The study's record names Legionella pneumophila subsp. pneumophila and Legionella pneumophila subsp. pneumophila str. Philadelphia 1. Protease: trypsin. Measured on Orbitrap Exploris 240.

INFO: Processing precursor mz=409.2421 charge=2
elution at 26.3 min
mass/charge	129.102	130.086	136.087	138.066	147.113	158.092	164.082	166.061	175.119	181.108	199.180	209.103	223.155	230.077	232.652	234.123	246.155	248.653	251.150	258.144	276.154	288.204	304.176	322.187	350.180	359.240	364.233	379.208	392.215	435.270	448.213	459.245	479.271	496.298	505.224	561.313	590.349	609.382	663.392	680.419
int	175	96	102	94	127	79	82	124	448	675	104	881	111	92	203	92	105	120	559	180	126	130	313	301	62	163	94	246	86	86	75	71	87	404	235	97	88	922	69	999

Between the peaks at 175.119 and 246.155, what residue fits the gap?
The residue mass of alanine (A) is 71.037, which matches the gap of 71.036.

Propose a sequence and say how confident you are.
HALHLAR (near certain)

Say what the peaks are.
y(1)-17 (158.09), y(1) (175.12), a(2) (181.11), b(2) (209.10), int LH-28 (223.16), y(2) (246.16), y(4)^2 (248.65), int LH (251.15), b(3)-18 (304.18), b(3) (322.19), y(3) (359.24), int LHL (364.23), int ALHL (435.27), b(4) (459.25), y(4)-17 (479.27), y(4) (496.30), y(5) (609.38), y(6)-17 (663.39), y(6) (680.42)